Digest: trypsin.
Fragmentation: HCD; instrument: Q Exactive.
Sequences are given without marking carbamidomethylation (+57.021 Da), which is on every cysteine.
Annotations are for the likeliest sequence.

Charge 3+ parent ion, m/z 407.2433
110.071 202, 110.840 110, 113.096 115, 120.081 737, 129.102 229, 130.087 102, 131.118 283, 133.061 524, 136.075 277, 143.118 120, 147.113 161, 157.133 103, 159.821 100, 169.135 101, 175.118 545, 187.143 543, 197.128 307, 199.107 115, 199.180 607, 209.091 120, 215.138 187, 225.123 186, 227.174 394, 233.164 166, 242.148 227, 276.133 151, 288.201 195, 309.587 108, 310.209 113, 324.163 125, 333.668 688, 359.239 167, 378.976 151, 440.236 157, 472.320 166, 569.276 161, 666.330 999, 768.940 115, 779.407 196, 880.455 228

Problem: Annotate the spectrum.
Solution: 110.071 immonium H, 175.118 y1, 187.143 LT-28 internal, 197.128 LT-18 internal, 199.180 a2, 215.138 LT internal, 227.174 b2, 333.668 y5^2, 440.236 y3, 569.276 y4, 666.330 y5, 779.407 y6, 880.455 y7

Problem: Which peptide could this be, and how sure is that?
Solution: ILLTLPEQHR
Estimated confidence: secure

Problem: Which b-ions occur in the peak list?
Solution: b2.

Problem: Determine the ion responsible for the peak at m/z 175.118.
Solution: The ion observed at m/z 175.118 is y1. It represents the last residue (R), charge 1+.

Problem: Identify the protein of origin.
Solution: Zinc finger FYVE domain-containing protein 26 (ZFYVE26, Q68DK2), residues 1659 to 1668.